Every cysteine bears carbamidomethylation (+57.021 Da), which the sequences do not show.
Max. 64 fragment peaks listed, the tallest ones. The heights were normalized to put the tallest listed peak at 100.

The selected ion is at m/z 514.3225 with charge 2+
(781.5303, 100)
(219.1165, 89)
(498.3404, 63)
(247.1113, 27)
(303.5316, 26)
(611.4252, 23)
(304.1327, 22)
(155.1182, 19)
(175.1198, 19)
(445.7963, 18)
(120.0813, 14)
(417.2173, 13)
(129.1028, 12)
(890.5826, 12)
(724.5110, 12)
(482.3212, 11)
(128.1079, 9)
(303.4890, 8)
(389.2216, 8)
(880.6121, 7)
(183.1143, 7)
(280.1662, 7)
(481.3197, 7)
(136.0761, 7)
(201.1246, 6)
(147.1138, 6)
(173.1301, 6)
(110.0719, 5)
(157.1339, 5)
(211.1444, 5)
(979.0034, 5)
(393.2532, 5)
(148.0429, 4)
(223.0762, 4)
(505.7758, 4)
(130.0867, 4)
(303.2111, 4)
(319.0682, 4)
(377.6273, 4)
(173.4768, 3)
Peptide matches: {"M[Oxidation]VGLIPILR": "99%"}
Theoretical neutral mass: 1026.6260 Da
Share of listed intensity explained: 65%
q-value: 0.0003
Measured neutral mass: 1026.630 Da
Order not shown by the fragments: M1-V2, P6-L8
Ions assigned:
y1	175.1198
b2-CH4SO	183.1143
internal IP	211.1444
a2	219.1165
b2	247.1113
b3	304.1327
a4	389.2216
b4	417.2173
prec-CH4SO^2	482.3212
y4	498.3404
y5	611.4252
y6	724.5110
y7	781.5303

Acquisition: Source species: Cohnella sp. The proteins had been digested by trypsin. MS/MS on Q Exactive HF, fragmentation by HCD.